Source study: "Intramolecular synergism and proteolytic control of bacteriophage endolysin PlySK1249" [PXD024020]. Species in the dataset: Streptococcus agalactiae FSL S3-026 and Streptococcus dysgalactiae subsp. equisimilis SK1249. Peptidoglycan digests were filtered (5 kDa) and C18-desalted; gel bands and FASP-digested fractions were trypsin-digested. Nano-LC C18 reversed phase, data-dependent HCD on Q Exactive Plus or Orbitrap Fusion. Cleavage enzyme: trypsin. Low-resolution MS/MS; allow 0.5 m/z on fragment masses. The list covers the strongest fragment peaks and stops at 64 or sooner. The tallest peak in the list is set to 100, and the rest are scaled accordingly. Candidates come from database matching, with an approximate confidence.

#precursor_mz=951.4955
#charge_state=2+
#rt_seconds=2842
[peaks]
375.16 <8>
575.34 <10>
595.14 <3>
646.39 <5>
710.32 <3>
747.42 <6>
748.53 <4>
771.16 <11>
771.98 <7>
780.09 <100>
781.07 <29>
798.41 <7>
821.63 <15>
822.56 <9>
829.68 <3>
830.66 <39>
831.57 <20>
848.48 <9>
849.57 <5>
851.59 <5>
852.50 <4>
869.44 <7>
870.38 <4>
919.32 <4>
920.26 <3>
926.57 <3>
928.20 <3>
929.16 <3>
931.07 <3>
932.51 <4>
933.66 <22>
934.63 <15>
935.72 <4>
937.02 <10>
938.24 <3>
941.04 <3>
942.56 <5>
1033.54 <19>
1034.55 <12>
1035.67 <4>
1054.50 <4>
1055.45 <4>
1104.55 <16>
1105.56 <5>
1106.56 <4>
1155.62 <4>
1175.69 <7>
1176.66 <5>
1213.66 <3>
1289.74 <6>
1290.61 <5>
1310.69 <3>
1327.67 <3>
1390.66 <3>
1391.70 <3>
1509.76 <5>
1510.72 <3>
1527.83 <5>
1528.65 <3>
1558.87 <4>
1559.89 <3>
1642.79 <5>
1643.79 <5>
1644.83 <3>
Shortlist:
#1 IETPATNAAGQTTATVDLK | 99%
Modified residues: none | Formula: C80H136N22O31 | Theoretical neutral mass: 1900.9742 Da | Precursor mass error: +1.2 ppm | Observed mass: 1900.976 Da
Interpreted peaks:
| m/z | ion |
|---|---|
| 375.16 | y3 |
| 575.34 | y5 |
| 646.39 | y6 |
| 710.32 | b7-NH3 |
| 747.42 | y7 |
| 771.16 | y16-H2O^2 |
| 780.09 | y16^2 |
| 798.41 | b8 |
| 821.63 | y17-H2O^2 |
| 830.66 | y17^2 |
| 848.48 | y8 |
| 849.57 | y8 isotope |
| 869.44 | b9 |
| 870.38 | b9 isotope |
| 926.57 | b10 |
| 942.56 | p-H2O^2 |
| 1033.54 | y10 |
| 1034.55 | y10 isotope |
| 1054.50 | b11 |
| 1104.55 | y11 |
| 1105.56 | y11 isotope |
| 1155.62 | b12 |
| 1175.69 | y12 |
| 1176.66 | y12 isotope |
| 1289.74 | y13 |
| 1290.61 | y13 isotope |
| 1310.69 | b14-NH3 |
| 1327.67 | b14 |
| 1390.66 | y14 |
| 1509.76 | b16-H2O |
| 1527.83 | b16 |
| 1528.65 | b16 isotope |
| 1558.87 | y16 |
| 1559.89 | y16 isotope |